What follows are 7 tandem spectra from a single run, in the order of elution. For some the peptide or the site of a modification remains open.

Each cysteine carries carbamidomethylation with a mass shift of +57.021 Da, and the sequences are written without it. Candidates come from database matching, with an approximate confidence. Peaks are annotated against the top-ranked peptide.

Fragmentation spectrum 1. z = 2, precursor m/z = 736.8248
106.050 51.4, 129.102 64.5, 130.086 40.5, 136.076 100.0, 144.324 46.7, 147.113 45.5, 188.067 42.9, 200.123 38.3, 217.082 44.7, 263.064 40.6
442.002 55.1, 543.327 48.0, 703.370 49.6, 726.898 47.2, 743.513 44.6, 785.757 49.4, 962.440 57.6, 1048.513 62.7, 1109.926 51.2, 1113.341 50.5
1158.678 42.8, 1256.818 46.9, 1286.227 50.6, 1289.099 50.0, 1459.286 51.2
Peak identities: none
Interpretation: no reliable match
Measured neutral mass: 1471.635 Da

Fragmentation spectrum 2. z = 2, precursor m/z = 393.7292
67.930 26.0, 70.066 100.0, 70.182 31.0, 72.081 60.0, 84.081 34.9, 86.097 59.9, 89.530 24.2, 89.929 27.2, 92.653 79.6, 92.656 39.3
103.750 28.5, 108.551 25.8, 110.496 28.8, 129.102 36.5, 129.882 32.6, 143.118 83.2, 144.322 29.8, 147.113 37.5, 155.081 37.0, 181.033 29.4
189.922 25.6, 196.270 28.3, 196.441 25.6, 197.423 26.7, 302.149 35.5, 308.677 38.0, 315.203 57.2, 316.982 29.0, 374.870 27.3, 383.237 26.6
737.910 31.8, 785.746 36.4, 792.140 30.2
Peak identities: none
Interpretation: no confident match
Measured neutral mass: 785.444 Da

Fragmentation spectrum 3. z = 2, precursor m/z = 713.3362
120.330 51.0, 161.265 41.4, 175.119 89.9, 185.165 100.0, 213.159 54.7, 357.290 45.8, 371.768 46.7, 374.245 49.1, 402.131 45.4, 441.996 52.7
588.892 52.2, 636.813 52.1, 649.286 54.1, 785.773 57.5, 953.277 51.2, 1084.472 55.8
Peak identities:
y1	175.119
a2	185.165
b2	213.159
y8	1084.472
Interpretation: LVECQYELTDR, 0.70
Measured neutral mass: 1424.658 Da

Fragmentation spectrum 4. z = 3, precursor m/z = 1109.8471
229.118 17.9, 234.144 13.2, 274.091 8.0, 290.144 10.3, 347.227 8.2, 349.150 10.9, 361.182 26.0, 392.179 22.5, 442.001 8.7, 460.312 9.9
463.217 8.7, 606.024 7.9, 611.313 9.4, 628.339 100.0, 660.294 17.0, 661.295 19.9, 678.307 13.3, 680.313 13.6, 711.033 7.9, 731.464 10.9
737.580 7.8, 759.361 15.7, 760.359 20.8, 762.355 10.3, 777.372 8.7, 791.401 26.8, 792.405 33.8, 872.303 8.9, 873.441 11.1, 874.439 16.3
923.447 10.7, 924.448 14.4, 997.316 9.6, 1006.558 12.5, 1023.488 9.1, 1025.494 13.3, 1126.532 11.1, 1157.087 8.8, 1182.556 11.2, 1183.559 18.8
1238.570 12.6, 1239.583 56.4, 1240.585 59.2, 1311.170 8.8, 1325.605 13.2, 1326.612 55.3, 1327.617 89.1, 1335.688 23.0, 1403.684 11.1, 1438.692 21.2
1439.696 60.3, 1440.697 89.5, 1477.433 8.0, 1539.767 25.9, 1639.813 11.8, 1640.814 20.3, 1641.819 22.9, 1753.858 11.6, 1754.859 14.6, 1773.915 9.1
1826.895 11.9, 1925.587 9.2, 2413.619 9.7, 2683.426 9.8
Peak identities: none
Interpretation: no reliable match
Measured neutral mass: 3326.519 Da

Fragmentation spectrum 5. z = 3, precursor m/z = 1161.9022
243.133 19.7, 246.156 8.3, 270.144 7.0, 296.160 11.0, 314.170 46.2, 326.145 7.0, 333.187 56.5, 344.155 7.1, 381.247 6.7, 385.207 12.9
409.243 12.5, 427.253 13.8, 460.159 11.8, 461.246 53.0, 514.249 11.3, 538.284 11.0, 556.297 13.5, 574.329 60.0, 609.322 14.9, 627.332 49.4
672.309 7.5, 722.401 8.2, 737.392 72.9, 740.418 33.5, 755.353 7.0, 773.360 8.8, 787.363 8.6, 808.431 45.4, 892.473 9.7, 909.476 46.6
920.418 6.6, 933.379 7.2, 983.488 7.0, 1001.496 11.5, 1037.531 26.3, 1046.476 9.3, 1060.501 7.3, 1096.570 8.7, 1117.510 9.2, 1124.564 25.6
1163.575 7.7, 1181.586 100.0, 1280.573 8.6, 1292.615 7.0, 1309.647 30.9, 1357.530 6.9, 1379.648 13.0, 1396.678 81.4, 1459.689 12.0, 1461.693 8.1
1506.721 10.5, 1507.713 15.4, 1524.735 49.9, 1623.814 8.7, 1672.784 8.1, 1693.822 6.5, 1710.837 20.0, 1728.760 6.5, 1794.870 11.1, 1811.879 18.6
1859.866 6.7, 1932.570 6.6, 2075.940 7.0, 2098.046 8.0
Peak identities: none
Interpretation: no reliable match
Measured neutral mass: 3482.685 Da

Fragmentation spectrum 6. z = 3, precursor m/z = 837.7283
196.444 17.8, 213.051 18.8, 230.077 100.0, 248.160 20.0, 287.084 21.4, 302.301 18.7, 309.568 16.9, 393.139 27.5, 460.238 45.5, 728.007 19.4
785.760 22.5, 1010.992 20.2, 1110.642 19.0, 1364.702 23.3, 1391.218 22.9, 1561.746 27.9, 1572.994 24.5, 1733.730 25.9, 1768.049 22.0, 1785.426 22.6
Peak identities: none
Interpretation: unknown
Measured neutral mass: 2510.163 Da

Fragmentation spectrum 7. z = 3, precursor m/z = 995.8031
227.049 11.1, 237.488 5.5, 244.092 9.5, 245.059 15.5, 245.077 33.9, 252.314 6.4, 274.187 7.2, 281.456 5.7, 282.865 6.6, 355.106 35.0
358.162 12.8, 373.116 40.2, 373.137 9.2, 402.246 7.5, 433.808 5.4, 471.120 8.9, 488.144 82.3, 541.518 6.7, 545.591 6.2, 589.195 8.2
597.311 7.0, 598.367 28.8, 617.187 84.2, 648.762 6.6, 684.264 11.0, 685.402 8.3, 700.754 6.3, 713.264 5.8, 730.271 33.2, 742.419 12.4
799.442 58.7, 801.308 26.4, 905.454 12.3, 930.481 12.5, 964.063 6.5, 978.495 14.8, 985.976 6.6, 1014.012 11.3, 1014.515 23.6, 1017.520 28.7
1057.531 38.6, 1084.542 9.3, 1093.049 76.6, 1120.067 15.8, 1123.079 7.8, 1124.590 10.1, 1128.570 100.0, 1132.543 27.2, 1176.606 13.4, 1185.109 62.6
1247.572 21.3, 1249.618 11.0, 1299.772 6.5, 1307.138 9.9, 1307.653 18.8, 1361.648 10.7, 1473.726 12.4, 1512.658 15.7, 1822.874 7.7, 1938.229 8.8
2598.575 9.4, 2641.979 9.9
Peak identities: none
Interpretation: none found
Measured neutral mass: 2984.387 Da

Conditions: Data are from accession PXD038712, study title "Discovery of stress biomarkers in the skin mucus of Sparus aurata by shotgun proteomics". The sample is from Sparus aurata. Recorded for this sample: material: skin mucus; treatment: hypoxia. Proteins were cut into peptides with trypsin. What were the spectra measured on? Q Exactive.